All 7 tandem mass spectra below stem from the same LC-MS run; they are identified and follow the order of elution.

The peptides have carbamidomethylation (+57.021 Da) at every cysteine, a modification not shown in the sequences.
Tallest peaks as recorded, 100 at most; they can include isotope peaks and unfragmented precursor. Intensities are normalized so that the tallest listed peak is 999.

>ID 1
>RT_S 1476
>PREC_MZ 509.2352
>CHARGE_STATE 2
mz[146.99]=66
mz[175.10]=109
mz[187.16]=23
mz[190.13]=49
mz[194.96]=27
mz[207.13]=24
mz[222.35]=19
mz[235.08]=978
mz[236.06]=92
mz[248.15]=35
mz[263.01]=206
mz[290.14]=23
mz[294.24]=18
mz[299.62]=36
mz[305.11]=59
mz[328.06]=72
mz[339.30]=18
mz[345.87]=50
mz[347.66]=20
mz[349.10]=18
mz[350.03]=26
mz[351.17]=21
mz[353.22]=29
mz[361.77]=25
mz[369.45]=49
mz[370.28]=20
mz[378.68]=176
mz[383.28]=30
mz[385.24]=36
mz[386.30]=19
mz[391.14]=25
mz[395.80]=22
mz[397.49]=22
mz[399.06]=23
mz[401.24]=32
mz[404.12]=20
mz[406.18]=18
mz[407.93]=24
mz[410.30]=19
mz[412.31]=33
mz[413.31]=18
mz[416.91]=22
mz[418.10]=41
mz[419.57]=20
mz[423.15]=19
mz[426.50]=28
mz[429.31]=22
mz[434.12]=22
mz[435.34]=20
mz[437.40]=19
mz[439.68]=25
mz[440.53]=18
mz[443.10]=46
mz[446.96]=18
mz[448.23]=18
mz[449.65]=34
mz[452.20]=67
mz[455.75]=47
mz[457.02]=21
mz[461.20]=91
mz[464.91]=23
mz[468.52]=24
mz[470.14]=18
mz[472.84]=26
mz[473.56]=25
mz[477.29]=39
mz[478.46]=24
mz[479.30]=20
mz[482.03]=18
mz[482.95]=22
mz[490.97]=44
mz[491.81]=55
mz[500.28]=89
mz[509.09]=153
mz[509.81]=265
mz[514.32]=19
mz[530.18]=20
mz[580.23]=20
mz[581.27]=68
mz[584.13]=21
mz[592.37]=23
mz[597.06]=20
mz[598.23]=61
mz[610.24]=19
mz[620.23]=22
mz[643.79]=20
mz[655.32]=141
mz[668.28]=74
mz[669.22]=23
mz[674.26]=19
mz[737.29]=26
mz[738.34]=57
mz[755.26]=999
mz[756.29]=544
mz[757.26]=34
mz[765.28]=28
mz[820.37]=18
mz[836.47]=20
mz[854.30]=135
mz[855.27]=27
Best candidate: YVSSYQDR
Estimated confidence: 99%
Close rivals: none found
Peaks accounted for: y1 at 175.10, y2 at 290.14, y3 at 418.10, y4 at 581.27, y5 at 668.28, y6 at 755.26, y7 at 854.30, b2 at 263.01, b3 at 350.03, y6-H2O at 737.29, a2 at 235.08, prec-H2O²⁺ at 500.28, y5 iso1 at 669.22, y6 iso1 at 756.29, y7 iso1 at 855.27

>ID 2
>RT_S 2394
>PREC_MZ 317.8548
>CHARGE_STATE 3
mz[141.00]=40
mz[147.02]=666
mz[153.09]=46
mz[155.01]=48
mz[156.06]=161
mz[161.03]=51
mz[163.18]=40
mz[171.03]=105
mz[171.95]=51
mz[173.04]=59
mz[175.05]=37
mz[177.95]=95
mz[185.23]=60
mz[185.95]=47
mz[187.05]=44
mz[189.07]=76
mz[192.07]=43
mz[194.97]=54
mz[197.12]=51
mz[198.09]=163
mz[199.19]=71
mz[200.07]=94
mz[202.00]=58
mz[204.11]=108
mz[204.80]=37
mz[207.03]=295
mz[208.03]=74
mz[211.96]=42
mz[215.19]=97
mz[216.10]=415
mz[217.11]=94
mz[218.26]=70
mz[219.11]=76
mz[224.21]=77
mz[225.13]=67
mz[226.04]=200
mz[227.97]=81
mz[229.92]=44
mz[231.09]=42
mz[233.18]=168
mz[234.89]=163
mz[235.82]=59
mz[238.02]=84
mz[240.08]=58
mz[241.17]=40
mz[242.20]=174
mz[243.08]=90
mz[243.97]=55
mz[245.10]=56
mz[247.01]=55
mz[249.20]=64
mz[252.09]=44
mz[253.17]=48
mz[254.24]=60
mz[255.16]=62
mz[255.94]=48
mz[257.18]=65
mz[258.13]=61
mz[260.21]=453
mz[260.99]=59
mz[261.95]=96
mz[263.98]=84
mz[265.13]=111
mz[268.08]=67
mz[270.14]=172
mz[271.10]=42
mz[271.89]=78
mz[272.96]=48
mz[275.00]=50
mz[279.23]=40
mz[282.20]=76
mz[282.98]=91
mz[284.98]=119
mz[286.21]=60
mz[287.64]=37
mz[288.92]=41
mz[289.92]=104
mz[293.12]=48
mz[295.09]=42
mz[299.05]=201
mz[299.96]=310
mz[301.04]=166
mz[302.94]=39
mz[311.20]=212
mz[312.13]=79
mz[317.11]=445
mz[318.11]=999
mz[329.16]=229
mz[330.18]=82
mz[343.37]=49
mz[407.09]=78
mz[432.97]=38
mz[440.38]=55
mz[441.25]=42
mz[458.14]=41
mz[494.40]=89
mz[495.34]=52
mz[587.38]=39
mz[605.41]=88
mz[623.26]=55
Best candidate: SKIESFLK
Estimated confidence: 99%
Close rivals: none found
Peaks accounted for: y1 at 147.02, y2 at 260.21, y3 at 407.09, y4 at 494.40, y5 at 623.26, b2 at 216.10, b3 at 329.16, b4 at 458.14, b3-H2O at 311.20

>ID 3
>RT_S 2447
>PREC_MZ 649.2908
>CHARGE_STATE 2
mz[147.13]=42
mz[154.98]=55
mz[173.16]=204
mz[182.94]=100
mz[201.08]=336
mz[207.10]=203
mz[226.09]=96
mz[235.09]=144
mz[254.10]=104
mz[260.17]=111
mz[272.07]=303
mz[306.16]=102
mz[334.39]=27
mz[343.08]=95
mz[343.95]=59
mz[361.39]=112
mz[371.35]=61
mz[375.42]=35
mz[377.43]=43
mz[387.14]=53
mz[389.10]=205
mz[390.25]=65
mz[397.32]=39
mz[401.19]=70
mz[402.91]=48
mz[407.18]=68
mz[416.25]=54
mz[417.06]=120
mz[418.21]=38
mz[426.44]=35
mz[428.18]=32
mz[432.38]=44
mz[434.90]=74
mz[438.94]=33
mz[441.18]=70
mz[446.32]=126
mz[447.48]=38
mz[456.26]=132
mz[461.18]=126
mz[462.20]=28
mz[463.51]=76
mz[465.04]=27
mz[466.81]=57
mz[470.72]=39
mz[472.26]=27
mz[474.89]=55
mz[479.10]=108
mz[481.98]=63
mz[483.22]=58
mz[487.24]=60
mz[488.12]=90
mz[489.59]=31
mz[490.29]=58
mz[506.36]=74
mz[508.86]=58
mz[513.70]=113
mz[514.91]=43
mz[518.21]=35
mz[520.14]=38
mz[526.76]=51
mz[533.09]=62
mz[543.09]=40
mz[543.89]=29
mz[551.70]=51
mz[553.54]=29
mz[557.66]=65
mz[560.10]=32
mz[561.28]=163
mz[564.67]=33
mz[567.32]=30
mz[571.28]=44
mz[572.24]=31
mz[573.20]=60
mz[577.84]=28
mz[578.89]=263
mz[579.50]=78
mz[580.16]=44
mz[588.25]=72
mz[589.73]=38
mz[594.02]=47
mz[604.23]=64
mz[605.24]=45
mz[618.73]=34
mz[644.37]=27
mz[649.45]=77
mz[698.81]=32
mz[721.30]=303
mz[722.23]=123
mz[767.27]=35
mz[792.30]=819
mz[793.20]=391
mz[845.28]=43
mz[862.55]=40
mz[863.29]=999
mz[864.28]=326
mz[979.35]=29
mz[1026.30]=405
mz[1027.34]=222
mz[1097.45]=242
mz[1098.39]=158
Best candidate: EAAYAACDGELK
Estimated confidence: 99%
Close rivals: none found
Peaks accounted for: y1 at 147.13, y2 at 260.17, y3 at 389.10, y4 at 446.32, y5 at 561.28, y6 at 721.30, y6²⁺ at 361.39, y7 at 792.30, y8 at 863.29, y9 at 1026.30, y9²⁺ at 513.70, y10 at 1097.45, b2 at 201.08, b3 at 272.07, y4-H2O at 428.18, b2-H2O at 182.94, b3-H2O at 254.10, b4-H2O at 417.06, b5-H2O at 488.12, a2 at 173.16, a4 at 407.18, y3 iso1 at 390.25, b4-H2O iso1 at 418.21, y4 iso1 at 447.48, y6 iso1 at 722.23, y7 iso1 at 793.20, y8 iso1 at 864.28, y9 iso1 at 1027.34, y10 iso1 at 1098.39

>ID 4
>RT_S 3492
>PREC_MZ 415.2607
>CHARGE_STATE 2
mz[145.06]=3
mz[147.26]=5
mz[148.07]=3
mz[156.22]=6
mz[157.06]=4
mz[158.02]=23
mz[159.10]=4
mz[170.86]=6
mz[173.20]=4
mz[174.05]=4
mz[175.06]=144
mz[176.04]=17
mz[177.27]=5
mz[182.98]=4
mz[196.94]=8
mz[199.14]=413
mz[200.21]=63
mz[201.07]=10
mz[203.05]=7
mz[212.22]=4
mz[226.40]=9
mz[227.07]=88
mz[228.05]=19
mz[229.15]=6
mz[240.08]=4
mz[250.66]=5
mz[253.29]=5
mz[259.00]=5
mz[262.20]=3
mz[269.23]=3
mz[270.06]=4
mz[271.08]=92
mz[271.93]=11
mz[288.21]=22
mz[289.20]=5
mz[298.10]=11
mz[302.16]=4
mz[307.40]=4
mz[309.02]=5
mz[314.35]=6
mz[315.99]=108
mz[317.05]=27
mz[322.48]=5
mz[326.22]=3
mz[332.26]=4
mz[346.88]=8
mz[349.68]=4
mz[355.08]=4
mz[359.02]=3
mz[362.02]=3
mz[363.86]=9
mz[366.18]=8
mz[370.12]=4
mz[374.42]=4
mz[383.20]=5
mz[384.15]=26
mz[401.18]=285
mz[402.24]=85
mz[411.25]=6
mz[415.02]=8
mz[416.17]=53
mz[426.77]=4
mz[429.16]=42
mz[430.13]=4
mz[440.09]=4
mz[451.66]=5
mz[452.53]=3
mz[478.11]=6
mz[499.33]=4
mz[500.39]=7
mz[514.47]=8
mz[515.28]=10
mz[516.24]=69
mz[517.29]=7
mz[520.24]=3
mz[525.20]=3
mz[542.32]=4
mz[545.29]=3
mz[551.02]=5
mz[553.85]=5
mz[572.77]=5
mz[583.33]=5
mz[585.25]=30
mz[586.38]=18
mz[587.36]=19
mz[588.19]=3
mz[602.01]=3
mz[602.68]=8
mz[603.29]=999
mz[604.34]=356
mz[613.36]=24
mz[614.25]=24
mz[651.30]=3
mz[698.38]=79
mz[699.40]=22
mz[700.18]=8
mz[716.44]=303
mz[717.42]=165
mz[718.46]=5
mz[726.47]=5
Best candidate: ILSDIIR
Estimated confidence: 99%
Close rivals: none found
Peaks accounted for: y1 at 175.06, y2 at 288.21, y3 at 401.18, y4 at 516.24, y5 at 603.29, y6 at 716.44, b2 at 227.07, b4 at 429.16, y1-NH3 at 158.02, y2-NH3 at 271.08, y3-NH3 at 384.15, y5-H2O at 585.25, y6-H2O at 698.38, a2 at 199.14, y3 iso1 at 402.24, b4 iso1 at 430.13, y4 iso1 at 517.29, y5 iso1 at 604.34, y6 iso1 at 717.42

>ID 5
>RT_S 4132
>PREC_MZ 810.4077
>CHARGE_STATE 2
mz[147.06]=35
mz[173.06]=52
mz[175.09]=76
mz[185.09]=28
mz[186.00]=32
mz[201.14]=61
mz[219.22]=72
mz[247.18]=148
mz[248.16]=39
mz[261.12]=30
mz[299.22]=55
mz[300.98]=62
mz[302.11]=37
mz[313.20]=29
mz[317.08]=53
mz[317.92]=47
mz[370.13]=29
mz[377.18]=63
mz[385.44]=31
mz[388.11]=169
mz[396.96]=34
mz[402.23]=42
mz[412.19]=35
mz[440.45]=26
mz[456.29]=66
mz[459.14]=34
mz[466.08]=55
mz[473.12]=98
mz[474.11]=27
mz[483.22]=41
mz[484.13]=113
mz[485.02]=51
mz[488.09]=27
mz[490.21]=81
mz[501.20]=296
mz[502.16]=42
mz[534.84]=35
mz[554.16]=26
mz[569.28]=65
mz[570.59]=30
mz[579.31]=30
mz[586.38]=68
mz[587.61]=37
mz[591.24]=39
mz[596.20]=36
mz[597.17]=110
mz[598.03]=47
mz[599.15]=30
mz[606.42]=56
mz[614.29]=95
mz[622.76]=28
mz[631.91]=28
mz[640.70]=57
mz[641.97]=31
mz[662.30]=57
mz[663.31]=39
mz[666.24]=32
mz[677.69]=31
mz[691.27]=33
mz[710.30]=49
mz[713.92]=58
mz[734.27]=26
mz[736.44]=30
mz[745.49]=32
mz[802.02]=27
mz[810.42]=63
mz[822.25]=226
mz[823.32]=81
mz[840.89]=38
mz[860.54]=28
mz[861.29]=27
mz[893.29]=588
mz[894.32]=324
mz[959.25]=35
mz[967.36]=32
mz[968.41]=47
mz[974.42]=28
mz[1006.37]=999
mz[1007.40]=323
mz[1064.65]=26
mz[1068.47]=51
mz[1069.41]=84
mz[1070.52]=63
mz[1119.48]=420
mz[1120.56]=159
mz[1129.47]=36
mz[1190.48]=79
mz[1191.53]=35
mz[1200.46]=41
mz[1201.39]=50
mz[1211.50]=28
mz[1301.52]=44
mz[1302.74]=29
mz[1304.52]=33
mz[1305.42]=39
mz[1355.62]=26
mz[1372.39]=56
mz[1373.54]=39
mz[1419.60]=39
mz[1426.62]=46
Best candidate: ISDNAIIACATLSDR
Estimated confidence: 99%
Close rivals: none found
Peaks accounted for: y1 at 175.09, y3 at 377.18, y4 at 490.21, y5 at 591.24, y6 at 662.30, y7 at 822.25, y8 at 893.29, y9 at 1006.37, y10 at 1119.48, y11 at 1190.48, y12 at 1304.52, y13 at 1419.60, b2 at 201.14, b5 at 501.20, b6 at 614.29, b5-H2O at 483.22, b5-NH3 at 484.13, b6-H2O at 596.20, b6-NH3 at 597.17, a2 at 173.06, a5 or y4-NH3 at 473.12, b5 iso1 at 502.16, b6-NH3 iso1 at 598.03, y7 iso1 at 823.32, y8 iso1 at 894.32, y9 iso1 at 1007.40, y10 iso1 at 1120.56, y11 iso1 at 1191.53

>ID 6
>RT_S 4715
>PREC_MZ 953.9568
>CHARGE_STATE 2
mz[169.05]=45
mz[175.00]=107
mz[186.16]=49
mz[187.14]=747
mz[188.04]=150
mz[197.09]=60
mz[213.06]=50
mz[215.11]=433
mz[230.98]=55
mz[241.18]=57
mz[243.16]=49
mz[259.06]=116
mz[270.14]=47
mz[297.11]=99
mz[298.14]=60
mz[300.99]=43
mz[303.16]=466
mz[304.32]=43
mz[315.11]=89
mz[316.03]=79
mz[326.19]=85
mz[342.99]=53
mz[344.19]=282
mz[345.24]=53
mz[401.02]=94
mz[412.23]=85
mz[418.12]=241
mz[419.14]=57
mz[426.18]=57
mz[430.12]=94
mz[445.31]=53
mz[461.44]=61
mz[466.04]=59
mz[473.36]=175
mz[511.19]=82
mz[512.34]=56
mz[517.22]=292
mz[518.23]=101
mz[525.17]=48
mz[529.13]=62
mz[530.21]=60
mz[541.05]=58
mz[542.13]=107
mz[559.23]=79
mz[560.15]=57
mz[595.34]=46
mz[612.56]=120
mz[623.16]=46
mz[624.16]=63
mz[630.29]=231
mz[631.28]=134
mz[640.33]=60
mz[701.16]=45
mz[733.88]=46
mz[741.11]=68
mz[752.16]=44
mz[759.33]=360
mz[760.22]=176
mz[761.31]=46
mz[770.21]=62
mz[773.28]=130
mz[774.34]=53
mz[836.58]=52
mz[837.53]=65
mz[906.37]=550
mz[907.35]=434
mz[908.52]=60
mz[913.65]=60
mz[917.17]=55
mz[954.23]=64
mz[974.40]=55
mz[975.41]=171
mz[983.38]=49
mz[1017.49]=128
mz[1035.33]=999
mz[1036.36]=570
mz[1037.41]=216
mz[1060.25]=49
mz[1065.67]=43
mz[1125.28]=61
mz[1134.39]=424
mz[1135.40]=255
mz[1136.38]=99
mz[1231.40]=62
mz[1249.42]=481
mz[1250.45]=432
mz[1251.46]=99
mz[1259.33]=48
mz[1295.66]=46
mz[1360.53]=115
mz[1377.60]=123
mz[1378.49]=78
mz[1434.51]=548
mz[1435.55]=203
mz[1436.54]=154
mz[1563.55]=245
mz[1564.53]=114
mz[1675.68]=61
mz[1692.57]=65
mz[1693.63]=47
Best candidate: TLEEGQDVEFEIVDGAR
Estimated confidence: 99%
Close rivals: none found
Peaks accounted for: y1 at 175.00, y3 at 303.16, y4 at 418.12, y5 at 517.22, y6 at 630.29, y7 at 759.33, y8 at 906.37, y9 at 1035.33, y10 at 1134.39, y11 at 1249.42, y12 at 1377.60, y13 at 1434.51, y14 at 1563.55, y15 at 1692.57, b2 at 215.11, b3 at 344.19, b4 at 473.36, b7 at 773.28, y4-NH3 at 401.02, y9-H2O at 1017.49, y11-H2O at 1231.40, y12-NH3 at 1360.53, y15-NH3 at 1675.68, b2-H2O at 197.09, b3-H2O at 326.19, b6-H2O at 640.33, b9-H2O at 983.38, b11-H2O at 1259.33, a2 at 187.14, y4 iso1 at 419.14, y5 iso1 at 518.23, y7 iso1 at 760.22, b7 iso1 at 774.34, y9 iso1 at 1036.36, y10 iso1 at 1135.40, y11 iso1 at 1250.45, y12 iso1 at 1378.49, y13 iso1 at 1435.55, y14 iso1 at 1564.53, y15 iso1 at 1693.63

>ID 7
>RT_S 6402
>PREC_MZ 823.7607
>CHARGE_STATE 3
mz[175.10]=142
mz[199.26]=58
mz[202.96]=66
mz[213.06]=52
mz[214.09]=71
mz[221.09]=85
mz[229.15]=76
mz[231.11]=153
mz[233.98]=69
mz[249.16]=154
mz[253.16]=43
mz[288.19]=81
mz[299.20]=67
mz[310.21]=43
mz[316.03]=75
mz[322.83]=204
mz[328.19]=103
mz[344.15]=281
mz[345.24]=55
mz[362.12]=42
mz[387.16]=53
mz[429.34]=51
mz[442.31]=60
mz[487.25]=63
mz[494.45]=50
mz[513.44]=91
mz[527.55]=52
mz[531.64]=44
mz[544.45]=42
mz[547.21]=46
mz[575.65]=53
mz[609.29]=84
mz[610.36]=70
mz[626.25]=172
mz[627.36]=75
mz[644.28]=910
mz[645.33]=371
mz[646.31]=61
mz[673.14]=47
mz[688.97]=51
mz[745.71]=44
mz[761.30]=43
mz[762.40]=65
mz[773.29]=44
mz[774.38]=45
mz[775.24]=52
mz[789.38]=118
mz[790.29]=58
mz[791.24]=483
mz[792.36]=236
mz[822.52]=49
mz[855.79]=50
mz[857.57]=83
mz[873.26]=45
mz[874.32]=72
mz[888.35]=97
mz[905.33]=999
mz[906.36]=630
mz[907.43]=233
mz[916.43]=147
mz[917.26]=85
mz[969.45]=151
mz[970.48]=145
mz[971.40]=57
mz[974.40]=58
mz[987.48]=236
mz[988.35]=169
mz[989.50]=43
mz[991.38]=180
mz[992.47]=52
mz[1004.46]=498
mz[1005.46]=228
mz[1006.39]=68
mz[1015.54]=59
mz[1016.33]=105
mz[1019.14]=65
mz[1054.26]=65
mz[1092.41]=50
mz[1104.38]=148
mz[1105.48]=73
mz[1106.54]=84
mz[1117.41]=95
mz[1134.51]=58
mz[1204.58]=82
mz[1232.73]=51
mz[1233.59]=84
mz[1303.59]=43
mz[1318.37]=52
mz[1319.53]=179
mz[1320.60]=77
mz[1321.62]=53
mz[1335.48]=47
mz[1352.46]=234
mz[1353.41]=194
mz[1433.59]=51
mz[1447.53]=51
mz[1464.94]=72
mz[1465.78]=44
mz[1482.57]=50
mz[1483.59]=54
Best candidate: FTIPTEANLYSDLVNFPCVLR
Estimated confidence: 90%
Close rivals: none found
Peaks accounted for: y1 at 175.10, y2 at 288.19, y3 at 387.16, y4 at 547.21, y5 at 644.28, y5²⁺ at 322.83, y6 at 791.24, y7 at 905.33, y8 at 1004.46, y9 at 1117.41, y10 at 1232.73, y11 at 1319.53, y12 at 1482.57, b2 at 249.16, b3 at 362.12, b8 at 874.32, b9 at 987.48, b12 at 1352.46, y5-H2O at 626.25, y7-NH3 at 888.35, y13-H2O²⁺ at 789.38, b2-H2O at 231.11, b3-H2O at 344.15, b9-H2O at 969.45, a2 at 221.09, y5 iso1 at 645.33, y6 iso1 at 792.36, y7 iso1 at 906.36, b9 iso1 at 988.35, y8 iso1 at 1005.46, y11 iso1 at 1320.60, b12 iso1 at 1353.41, y12 iso1 at 1483.59

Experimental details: The sample was taken from Filifactor alocis. The sample: material: cells; medium: fastidious anaerobe agar; time: 3 days; extract: tryptic digest (PreOmics iST). The proteins underwent trypsin digestion. The measurements used Orbitrap Fusion as the mass spectrometer and HCD for fragmentation. Fragments were measured at unit resolution, so match them within 0.5 m/z.